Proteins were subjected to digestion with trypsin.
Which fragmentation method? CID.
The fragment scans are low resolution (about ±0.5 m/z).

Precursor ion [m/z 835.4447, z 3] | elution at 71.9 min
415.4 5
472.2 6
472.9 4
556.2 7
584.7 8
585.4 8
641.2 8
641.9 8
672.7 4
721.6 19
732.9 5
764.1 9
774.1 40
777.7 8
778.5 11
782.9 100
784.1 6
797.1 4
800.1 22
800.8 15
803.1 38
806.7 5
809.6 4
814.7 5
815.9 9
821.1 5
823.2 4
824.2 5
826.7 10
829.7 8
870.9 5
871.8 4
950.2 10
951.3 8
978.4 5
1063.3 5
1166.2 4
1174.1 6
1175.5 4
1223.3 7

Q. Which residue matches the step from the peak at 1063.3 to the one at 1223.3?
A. The difference is 160.0, which corresponds to cysteine (C) with carbamidomethylation, residue mass 160.0.

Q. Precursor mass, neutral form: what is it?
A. 2503.312 Da; that is (m/z − 1.00728) times 3.

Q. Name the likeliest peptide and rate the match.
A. [+229.1629]-K[+229.1629]LENPAGIC[+57.0215]LGESQGTSER
Posterior probability: 0.99

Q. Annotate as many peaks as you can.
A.
472.2: b4(2+)
556.2: b6(2+)
584.7: b7(2+)
641.2: b8(2+)
721.6: b9(2+)
732.9: y14(2+)
764.1: y7
870.9: b12(2+)
950.2: y9
978.4: b14(2+)
1063.3: y10
1223.3: y11